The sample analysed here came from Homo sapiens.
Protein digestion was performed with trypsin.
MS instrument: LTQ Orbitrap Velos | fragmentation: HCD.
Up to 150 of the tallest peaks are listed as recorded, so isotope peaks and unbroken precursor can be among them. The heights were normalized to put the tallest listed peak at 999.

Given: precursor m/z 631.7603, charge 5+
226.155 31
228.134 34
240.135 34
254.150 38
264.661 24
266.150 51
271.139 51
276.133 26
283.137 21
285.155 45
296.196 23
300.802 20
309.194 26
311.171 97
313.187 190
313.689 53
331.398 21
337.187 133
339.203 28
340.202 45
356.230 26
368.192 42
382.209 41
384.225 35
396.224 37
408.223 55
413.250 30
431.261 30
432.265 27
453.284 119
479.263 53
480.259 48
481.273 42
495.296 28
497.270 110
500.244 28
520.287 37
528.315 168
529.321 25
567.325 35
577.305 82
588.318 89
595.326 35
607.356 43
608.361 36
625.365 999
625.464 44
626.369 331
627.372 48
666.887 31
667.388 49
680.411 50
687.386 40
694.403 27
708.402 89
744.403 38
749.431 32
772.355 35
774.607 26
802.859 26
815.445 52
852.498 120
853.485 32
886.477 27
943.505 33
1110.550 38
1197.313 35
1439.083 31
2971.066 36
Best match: AAQFGLVGAAGLGGLGVGGLGVPGVGGLGGIPPAAAAK
P(correct): 90%
Modified residues: none; Chemical formula: C143H236N40O40; Calculated monoisotopic mass: 3153.7663 Da; Intensity explained: 68%; Bonds covered: 12 of 37; From protein: Elastin (ELN, P15502); Measured neutral mass: 3153.765 Da; Residues whose order the peaks leave open: A1-Q3, F4-L6, L12-V22, P23-L28, G29-I31, A34-K38
Interpreted peaks: 228.134 = internal VGA, 240.135 = internal PAA, 254.150 = internal GVP, 264.661 = y6++, 266.150 = internal PPA, 271.139 = b3+, 276.133 = internal QF, 285.155 = internal GLGG, 311.171 = internal GVPG, 313.187 = y7++, 313.689 = y7++ 13C, 337.187 = internal PPAA, 368.192 = internal PGVGG, 382.209 = internal PAAAA, 408.223 = internal PPAAA, 431.261 = y5+, 479.263 = internal PPAAAA, 481.273 = internal PGVGGL, 528.315 = y6+, 529.321 = y6+ 13C, 588.318 = b6+, 625.365 = y7+, 626.369 = y7+ 13C, 627.372 = y7+ 13C2, 666.887 = y16++, 667.388 = y16++ 13C, 687.386 = b7+, 744.403 = b8+, 815.445 = b9+, 852.498 = y10+, 886.477 = b10+, 943.505 = b11+